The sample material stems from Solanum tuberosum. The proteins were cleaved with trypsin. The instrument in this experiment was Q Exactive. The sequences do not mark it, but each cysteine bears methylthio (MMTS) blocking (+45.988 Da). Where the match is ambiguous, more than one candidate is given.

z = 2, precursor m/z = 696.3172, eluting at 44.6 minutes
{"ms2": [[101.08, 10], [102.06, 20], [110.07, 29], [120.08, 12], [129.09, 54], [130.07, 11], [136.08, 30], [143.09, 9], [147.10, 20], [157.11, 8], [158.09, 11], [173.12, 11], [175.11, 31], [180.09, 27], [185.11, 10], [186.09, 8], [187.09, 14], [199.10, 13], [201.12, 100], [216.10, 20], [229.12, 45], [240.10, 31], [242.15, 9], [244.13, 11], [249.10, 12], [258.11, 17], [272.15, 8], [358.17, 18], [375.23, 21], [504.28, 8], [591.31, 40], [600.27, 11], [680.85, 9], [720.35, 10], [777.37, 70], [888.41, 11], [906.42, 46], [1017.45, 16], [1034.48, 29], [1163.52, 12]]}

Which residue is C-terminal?
It is arginine (R).

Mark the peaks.
y4 (504.28), y5 (591.31), y6 (720.35), y7 (777.37), y8 (906.42), y9 (1034.48), y10 (1163.52), b2 (229.12), y1-H2O (157.11), y1-NH3 (158.09), y8-H2O (888.41), y9-NH3 (1017.45), a2 (201.12), imm. E (102.06)

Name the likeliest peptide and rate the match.
DLEQEGESESLR, 0.99

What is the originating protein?
Uncharacterized protein (KY290_035356, A0ABQ7U739), residues 824 to 835.

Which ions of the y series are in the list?
y4, y5, y6, y7, y8, y9 and y10.

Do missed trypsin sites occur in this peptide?
Zero.